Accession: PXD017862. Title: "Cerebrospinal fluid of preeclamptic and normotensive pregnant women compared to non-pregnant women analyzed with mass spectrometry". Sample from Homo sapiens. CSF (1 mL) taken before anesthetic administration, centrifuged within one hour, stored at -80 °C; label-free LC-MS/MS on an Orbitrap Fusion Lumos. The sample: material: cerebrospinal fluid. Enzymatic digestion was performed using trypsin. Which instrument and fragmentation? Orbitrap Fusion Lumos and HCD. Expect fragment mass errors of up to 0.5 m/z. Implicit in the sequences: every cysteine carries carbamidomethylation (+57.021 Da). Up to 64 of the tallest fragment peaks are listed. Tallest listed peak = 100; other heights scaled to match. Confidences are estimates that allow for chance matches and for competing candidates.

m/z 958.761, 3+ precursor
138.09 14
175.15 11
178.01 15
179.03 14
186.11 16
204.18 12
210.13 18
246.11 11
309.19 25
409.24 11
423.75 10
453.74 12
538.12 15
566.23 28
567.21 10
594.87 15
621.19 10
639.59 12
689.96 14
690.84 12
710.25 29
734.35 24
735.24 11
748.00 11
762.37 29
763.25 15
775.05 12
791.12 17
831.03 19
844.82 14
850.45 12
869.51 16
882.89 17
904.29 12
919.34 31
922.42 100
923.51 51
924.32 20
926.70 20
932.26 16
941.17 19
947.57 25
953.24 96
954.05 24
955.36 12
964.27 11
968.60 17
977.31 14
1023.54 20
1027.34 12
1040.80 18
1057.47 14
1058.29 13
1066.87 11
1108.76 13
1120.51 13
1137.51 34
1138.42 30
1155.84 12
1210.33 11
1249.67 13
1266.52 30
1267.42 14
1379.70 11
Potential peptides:
1) PPNPCPVGKTDDGCLENTPDTAEFSR (prob. 0.99)
Modified residues: only the fixed ones
Molecular formula: C119H184N34O45S2
Matched intensity: 46%
Species: Homo sapiens
Peptide ends: one end was not made by the enzyme
Peak identities:
175.15 y1
309.19 b3
409.24 y3
538.12 y4
566.23 b5
567.21 b5 13C
710.25 y6
734.35 a7
762.37 b7
763.25 b7 13C
869.51 b16++
922.42 y8
923.51 y8 13C
926.70 b17++ or y25+++
947.57 b9
964.27 y17++
1023.54 y9
1120.51 y10-NH3
1137.51 y10
1138.42 y10 13C
1266.52 y11
1267.42 y11 13C
1379.70 y12